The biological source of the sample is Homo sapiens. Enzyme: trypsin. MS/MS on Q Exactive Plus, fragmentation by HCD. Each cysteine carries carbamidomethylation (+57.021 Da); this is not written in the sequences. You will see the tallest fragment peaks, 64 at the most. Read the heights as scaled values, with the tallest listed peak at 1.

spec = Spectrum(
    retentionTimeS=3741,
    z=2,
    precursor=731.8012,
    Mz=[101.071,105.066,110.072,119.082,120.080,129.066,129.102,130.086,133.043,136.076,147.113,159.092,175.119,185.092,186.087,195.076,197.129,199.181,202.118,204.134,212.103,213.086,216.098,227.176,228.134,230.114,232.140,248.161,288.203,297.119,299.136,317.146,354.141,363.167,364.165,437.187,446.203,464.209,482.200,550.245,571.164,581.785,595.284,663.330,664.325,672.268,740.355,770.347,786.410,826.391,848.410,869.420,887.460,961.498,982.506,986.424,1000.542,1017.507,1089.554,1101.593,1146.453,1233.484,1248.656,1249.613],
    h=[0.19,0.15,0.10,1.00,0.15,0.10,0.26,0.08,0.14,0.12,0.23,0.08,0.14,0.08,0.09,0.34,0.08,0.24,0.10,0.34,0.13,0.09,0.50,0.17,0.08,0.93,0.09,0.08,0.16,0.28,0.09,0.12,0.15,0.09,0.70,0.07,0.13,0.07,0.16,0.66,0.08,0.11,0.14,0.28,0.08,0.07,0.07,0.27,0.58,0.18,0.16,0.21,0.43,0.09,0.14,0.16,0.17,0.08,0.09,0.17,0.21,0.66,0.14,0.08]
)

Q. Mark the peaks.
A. 147.113 [y(1)] | 204.134 [y(2)] | 364.165 [y(3)] | 550.245 [y(4)] | 663.330 [y(5)] | 826.391 [y(6)] | 986.424 [y(7)] | 1146.453 [y(8)] | 1233.484 [y(9)] | 230.114 [b(2)] | 317.146 [b(3)] | 129.102 [y(1)-18] | 130.086 [y(1)-17] | 672.268 [y(10)-18(2+)] | 212.103 [b(2)-18] | 213.086 [b(2)-17] | 299.136 [b(3)-18] | 202.118 [a(2)] | 437.187 [int(CYL)] | 571.164 [int(SCCY)] | 101.071 [Q immonium] | 133.043 [C(cam) immonium] | 136.076 [Y immonium] | 159.092 [W immonium]

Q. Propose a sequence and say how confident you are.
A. TQSCCYLWCGK [secure]

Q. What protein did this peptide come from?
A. Villin-1 (VIL1, P09327), residues 550 to 560.

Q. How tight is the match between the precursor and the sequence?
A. By calculation the m/z is 731.7992, which means an error of +2.7 ppm.

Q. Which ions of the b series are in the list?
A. b2 and b3.